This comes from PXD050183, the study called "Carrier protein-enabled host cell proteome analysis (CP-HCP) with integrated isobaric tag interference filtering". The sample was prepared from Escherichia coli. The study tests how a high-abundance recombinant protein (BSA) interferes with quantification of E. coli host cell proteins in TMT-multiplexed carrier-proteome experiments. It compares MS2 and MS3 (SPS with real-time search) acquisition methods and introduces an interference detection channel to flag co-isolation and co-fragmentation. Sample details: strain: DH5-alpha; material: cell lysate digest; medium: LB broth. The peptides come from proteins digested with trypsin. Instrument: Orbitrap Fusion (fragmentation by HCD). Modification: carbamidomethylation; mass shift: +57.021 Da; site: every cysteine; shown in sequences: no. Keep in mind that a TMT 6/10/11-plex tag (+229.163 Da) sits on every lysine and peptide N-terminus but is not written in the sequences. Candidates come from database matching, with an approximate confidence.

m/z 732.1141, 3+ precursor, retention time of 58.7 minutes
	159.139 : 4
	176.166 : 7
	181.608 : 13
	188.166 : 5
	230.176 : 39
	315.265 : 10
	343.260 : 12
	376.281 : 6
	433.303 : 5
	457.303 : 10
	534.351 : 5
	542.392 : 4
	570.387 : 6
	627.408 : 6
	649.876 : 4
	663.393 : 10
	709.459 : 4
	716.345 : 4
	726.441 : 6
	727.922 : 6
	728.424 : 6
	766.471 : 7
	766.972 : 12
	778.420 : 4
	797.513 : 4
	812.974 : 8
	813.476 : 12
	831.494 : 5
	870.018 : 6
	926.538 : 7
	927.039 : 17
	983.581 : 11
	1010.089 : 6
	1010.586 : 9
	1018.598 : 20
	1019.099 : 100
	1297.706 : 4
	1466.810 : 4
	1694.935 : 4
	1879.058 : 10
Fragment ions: 315.27 [a1] | 343.26 [b1] | 376.28 [y1] | 433.30 [y2] | 457.30 [b2] | 534.35 [y3] | 542.39 [a3] | 570.39 [b3] | 627.41 [b4] | 649.88 [y7++] | 663.39 [y4] | 726.44 [parent-NH3+++] | 727.92 [y9++] | 728.42 [y9++ M+1] | 766.47 [b10++] | 766.97 [b10++ M+1] | 778.42 [y5] | 797.51 [b6] | 812.97 [y11++] | 813.48 [y11++ M+1] | 926.54 [y13++]
Top candidate: INLGIGVYKDETGK, probability 99%
Elemental formula: C91[13C]12H171N20[15N]3O28 | Calculated mass: 2193.2978 Da | Precursor error: +10.3 ppm | Cleavages seen: 12 of 13 | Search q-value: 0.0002 | Taxon: Escherichia coli | Precursor neutral mass: 2193.320 Da